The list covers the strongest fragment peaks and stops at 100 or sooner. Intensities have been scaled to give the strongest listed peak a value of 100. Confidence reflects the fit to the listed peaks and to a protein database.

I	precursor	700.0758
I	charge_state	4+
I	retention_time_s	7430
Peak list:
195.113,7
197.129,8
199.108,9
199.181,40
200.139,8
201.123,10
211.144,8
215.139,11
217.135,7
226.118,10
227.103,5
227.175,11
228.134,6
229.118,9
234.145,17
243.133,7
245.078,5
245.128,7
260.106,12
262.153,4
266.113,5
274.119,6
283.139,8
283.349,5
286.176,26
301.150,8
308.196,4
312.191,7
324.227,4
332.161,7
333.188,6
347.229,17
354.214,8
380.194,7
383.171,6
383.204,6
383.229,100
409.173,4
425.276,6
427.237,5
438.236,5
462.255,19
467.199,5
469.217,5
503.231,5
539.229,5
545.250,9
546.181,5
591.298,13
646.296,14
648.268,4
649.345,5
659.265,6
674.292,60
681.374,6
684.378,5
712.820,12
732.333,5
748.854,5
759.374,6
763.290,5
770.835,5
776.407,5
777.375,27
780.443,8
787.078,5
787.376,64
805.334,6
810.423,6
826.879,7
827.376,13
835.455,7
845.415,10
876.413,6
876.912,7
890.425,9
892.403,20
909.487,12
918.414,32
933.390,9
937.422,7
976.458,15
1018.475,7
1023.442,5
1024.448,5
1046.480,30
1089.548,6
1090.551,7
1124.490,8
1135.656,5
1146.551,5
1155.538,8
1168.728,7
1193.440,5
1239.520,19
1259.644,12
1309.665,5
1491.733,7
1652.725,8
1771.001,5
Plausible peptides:
1) IC(cam)RDEIMQVLDGKDTMDWEDLSK (99%)
PTMs: carbamidomethylation on C2 | Elemental formula: C117H189N31O42S3 | Calculated mass: 2796.2769 Da | Error: -1.0 ppm | Matched intensity: 41% | Bonds covered: 17 of 22 | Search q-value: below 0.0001 | Measured neutral mass: 2796.274 Da | Residues the ladder does not order: I1-C2, R3-D4, L10-D11, G12-K13, S22-K23
Peaks accounted for: b6 = 787.376, b5 = 674.292, b7 = 918.414, b8 = 1046.480, y6 = 777.375, y7 = 892.403, y4 = 462.255, y10 = 1239.520, y3 = 347.229, y2 = 234.145, a5 = 646.296, y14^2+i = 827.376, y5 = 591.298, y12^2 = 712.820, a7 = 890.425, b4 = 545.250, internal DGK = 301.150, y9 = 1124.490, y15^2+i = 876.912, a8 = 1018.475, y14^2 = 826.879, b2 = 274.119, y6-H2O = 759.374, y15^2 = 876.413, y8+i = 1024.448, internal DWED = 546.181, y8 = 1023.442

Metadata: The sample is from Dicentrarchus labrax. Sample details: material: liver; time: 85 days of feeding. The protein sample was treated with trypsin for digestion. Tandem mass spectra were obtained on Q Exactive.